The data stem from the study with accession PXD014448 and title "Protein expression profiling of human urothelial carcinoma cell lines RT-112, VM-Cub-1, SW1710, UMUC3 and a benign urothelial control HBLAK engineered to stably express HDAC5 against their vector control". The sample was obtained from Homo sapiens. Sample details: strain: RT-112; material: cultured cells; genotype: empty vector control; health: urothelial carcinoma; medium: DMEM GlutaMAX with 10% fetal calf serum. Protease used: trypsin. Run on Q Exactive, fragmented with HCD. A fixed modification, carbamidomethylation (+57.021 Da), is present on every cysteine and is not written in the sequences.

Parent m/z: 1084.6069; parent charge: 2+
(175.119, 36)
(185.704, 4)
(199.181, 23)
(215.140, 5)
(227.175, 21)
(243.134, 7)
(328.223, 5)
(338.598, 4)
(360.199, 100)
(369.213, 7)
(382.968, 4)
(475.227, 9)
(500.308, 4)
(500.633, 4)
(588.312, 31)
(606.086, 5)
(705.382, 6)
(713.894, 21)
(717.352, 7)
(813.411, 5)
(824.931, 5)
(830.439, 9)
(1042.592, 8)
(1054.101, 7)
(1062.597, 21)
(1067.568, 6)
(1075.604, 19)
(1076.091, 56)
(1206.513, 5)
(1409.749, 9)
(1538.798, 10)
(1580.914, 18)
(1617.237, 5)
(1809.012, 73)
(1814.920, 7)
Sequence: ILTATIENNRVILEIDNAR [firm]
Formula: C93H162N28O31 | Calculated mass: 2167.1961 Da | Precursor mass error: +1.5 ppm | Share of listed intensity explained: 85% | Protein's organism: Homo sapiens
Marked peaks:
360.199 y3
1809.012 b16
1076.091 precursor-NH3(2+)
175.119 y1
588.312 y5
199.181 a2
713.894 y12(2+)
227.175 b2
1075.604 precursor-H2O(2+)
1580.914 b14
1538.798 y13-NH3
830.439 y7
1409.749 y12-NH3
475.227 y4
1042.592 y9
243.134 IE internal
717.352 y6
705.382 y12-NH3(2+)
328.223 b3
215.140 LT internal
813.411 y7-NH3
500.308 b5